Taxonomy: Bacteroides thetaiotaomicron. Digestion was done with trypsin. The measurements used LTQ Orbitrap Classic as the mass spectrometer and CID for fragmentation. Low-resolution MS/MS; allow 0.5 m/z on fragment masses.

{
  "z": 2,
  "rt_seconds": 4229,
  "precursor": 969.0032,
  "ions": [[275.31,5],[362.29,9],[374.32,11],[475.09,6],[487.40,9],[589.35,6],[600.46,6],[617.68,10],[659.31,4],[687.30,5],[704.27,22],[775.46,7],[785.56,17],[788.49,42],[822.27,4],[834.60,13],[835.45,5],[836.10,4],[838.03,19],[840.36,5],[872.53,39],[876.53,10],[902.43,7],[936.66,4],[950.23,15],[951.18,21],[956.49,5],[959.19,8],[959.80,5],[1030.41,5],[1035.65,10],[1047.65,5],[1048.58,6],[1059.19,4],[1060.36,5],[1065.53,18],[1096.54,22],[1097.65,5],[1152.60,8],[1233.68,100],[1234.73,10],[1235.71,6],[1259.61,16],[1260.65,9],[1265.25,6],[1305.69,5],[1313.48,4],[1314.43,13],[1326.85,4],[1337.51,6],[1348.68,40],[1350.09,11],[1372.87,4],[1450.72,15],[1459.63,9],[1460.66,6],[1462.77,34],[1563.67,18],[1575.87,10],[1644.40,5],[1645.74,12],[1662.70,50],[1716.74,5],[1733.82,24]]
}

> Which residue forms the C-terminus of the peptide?
Residue: lysine (K).

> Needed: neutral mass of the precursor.
(m/z − 1.00728) × 2 = 1935.992 Da.

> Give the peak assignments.
y3 +AGK at 275.31 | y4 +V at 374.32 | y5 +L at 487.40 | y6 +I at 600.46 | y8 +GQ at 785.56 | y9 +S at 872.53 | y10 +Y at 1035.65 | y12 +PT at 1233.68 | y12(2+) at 617.68 | y13 +D at 1348.68 | y14 +N at 1462.77 | y15 +L at 1575.87 | y15(2+) at 788.49 | y16(2+) +V at 838.03 | b3 +DFV at 362.29 | b5 +LN at 589.35 | b6 +D at 704.27 | b8 +PT at 902.43 | b9 +Y at 1065.53 | b10 +S at 1152.60 | b12 +GQ at 1337.51 | b13 +I at 1450.72 | b14 +L at 1563.67 | b15 +V at 1662.70 | b16 +A at 1733.82 | b6-NH3 at 687.30 | b9-NH3 at 1048.58 | b15-NH3 at 1645.74 | b16-NH3 at 1716.74 | y12 13C at 1234.73

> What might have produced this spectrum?
DFVLNDPTYSGQILVAGK
P(correct): 0.99
Alternative assignments: none found

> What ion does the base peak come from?
m/z 1233.68, ion y12, the last 12 residues (PTYSGQILVAGK), charge 1+.